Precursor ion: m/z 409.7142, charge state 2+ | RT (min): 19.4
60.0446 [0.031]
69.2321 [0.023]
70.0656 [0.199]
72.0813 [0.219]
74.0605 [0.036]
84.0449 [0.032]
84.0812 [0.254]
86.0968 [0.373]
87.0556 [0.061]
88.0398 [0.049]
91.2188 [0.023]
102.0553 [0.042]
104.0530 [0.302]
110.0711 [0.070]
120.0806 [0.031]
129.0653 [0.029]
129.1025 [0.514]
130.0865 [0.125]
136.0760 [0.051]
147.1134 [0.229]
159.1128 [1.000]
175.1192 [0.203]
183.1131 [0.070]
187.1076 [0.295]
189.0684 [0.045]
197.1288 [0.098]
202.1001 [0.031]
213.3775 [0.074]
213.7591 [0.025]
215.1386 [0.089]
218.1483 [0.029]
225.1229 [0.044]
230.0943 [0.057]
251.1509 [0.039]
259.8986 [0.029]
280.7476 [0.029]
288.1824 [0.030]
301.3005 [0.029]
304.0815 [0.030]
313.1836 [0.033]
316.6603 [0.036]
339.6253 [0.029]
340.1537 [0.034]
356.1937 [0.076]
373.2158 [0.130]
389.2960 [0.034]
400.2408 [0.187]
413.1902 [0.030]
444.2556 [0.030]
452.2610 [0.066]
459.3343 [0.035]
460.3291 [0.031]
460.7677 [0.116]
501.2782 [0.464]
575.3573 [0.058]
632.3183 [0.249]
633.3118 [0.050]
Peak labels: y1 (175.1192) | y3 (373.2158) | y4 (444.2556) | y5 (501.2782) | y6 (632.3183) | y6^2+ (316.6603) | b2 (187.1076) | y3-NH3 (356.1937) | a1 (60.0446) | a2 (159.1128) | internal-GA (129.0653) | internal-MG (189.0684) | imm P (70.0656) | imm V (72.0813) | imm T (74.0605) | imm M (104.0530)
Rank 1: SVMGAPTR
Estimated confidence: 0.98
Mods: none
Calculated monoisotopic mass: 817.4116 Da
Precursor error: +2.7 ppm
Matched intensity: 50%
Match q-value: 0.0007
Stretches of unproven order: S1-V2, P6-T7

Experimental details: The sample under study is from Maribacter sp. MAR_2009_72. The sample: strain: MAR_2009_72 (DSM 29384); material: cells; medium: HaHa_100V with 0.3 g/L casamino acids; treatment: galactose; dose: 2 g/L; time: harvest at OD600 0.25. The protease used was trypsin. Instrument: Q Exactive HF, HCD.